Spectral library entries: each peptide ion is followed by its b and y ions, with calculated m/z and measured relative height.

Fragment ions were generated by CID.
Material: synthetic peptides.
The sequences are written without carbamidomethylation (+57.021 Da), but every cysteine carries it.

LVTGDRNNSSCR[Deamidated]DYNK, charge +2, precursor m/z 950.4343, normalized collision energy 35
424.219 390 y3
486.256 20 b5
539.246 999 y4
642.357 40 b6
696.331 20 y5
707.810 270 y11++
738.828 20 b13++
756.400 30 b7
765.323 20 y12++
793.834 30 y13++
820.360 20 b14++
844.358 50 y14++
856.362 150 y6
870.443 80 b8
877.382 60 b15++
893.892 20 y15++
943.394 100 y7
957.475 40 b9
1030.426 30 y8
1044.507 80 b10
1144.469 20 y9
1204.537 70 b11
1258.512 20 y10
1361.623 60 b12
1414.613 40 y11
1476.650 240 b13
1639.713 60 b14
1753.756 20 b15

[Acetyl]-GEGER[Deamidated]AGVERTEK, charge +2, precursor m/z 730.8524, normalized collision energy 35
229.082 30 b2
276.155 10 y2
286.103 80 b3
377.203 50 y3
409.722 10 y7++
415.146 160 b4
445.241 140 y8++
523.783 140 y9++
533.304 200 y4
542.755 10 b10++
572.231 50 b5
588.304 70 y10++
616.815 290 y11++
643.268 70 b6
657.800 60 b12++
662.347 160 y5
681.336 90 y12++
700.290 999 b7
761.415 80 y6
799.358 20 b8
818.437 280 y7
889.474 519 y8
928.401 20 b9
1046.559 20 y9
1084.502 30 b10
1175.601 10 y10
1185.549 30 b11
1314.592 120 b12

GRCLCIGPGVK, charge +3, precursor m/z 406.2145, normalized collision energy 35
147.113 30 y1
187.584 10 b3++
200.631 60 y4++
214.130 20 b2
229.142 130 y5++
244.126 40 b4++
246.181 30 y2
285.684 130 y6++
303.203 20 y3
324.141 999 b5++
365.699 110 y7++
374.160 60 b3
380.683 939 b6++
400.255 849 y4
457.277 959 y5
457.720 180 b8++
487.245 120 b4
502.257 40 y9++
535.765 100 b10++
570.361 749 y6
647.275 140 b5
730.392 70 y7
760.359 30 b6

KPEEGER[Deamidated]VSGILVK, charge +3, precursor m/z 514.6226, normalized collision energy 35
147.113 10 y1
226.155 30 b2
242.624 10 b4++
246.181 60 y2
271.134 10 b5++
308.705 120 y6++
335.656 40 b6++
355.198 30 b3
358.239 180 y7++
359.265 80 y3
414.198 559 b7++
436.782 110 y8++
463.733 450 b8++
472.349 60 y4
484.240 60 b4
501.303 20 y9++
507.249 110 b9++
529.371 360 y5
535.759 20 b10++
541.262 20 b5
592.301 30 b11++
594.335 10 y11++
616.403 999 y6
648.843 70 b12++
658.856 10 y12++
670.304 160 b6
698.378 150 b13++
707.383 20 y13++
715.471 400 y7
827.389 80 b7
926.458 20 b8

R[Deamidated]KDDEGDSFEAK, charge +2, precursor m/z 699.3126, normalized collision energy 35
218.150 20 y2
499.209 10 y9++
516.241 20 b4
581.293 100 y5
620.770 999 y11++
645.284 10 b5
753.341 50 y7
817.332 30 b7
882.384 60 y8
997.411 40 y9
1112.438 120 y10
1180.475 20 b10
1240.533 20 y11

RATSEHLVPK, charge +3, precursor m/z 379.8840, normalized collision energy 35
147.113 70 y1
228.146 10 b2
244.166 270 y2
297.192 270 y5++
329.193 20 b3
341.667 999 b6++
343.234 160 y3
361.713 40 y6++
398.209 749 b7++
416.225 50 b4
447.743 639 b8++
456.318 200 y4
496.270 80 b9++
545.268 360 b5
593.377 40 y5
682.327 120 b6
795.411 20 b7
894.479 30 b8

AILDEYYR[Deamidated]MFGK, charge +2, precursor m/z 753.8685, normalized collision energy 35
298.213 90 b3
351.203 320 y3
401.699 40 y6++
413.239 130 b4
482.243 659 y4
483.231 80 y7++
542.282 190 b5
547.752 70 y8++
605.266 110 y9++
639.328 739 y5
652.305 70 b10++
661.808 609 y10++
680.816 180 b11++
705.345 999 b6
718.350 869 y11++
802.392 519 y6
868.409 360 b7
965.455 440 y7
1025.494 280 b8
1094.498 240 y8
1156.534 300 b9
1209.525 490 y9
1303.603 509 b10
1322.609 200 y10
1360.624 120 b11

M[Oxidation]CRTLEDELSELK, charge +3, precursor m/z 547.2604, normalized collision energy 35
260.197 130 y2
283.115 20 b4++
295.181 20 y5++
308.073 40 b2
339.657 100 b5++
389.239 40 y3
404.178 200 b6++
417.216 50 y7++
461.691 240 b7++
464.174 30 b3
476.271 360 y4
481.737 30 y8++
526.213 999 b8++
538.280 50 y9++
565.222 60 b4
582.755 80 b9++
589.356 300 y5
626.271 50 b10++
666.854 110 y11++
678.306 130 b5
690.792 70 b11++
718.398 120 y6
746.869 80 y12++
807.349 90 b6
833.425 270 y7
922.376 30 b7
962.468 130 y8
1051.418 40 b8

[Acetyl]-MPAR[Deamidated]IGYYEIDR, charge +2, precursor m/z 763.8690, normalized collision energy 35
290.146 10 y2
403.230 10 y3
499.233 30 b4
532.273 30 y4
612.317 80 b5
669.339 40 b6
677.344 999 y11++
695.336 40 y5
832.402 20 b7
858.399 30 y6
915.421 240 y7
995.466 10 b8
1028.505 60 y8
1237.592 20 b10

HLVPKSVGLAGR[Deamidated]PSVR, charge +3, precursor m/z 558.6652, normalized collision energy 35
175.119 30 y1
224.139 20 b4++
229.640 10 y4++
251.150 470 b2
288.187 60 b5++
308.182 30 y5++
331.703 340 b6++
336.693 20 y6++
350.219 509 b3
361.219 10 y3
372.212 90 y7++
381.237 70 b7++
409.748 40 b8++
428.754 50 y8++
447.271 20 b4
457.264 110 y9++
458.272 999 y4
466.290 200 b9++
501.808 410 b10++
506.799 40 y10++
530.319 180 b11++
550.315 470 y11++
575.366 110 b5
608.862 180 b12++
614.362 40 y12++
615.357 80 y5
657.388 30 b13++
662.398 270 b6
672.379 779 y6
712.423 509 y14++
743.416 450 y7
750.438 50 b15++
761.467 70 b7
768.965 270 y15++
818.488 20 b8
856.500 80 y8
913.521 150 y9
931.572 60 b9
1002.609 20 b10
1012.590 20 y10
1099.622 20 y11

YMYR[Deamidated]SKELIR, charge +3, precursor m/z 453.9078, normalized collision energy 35
288.203 10 y2
295.111 80 b2
373.232 40 y6++
401.287 20 y3
415.697 20 b6++
530.330 40 y4
533.306 999 y8++
598.826 120 y9++
745.457 20 y6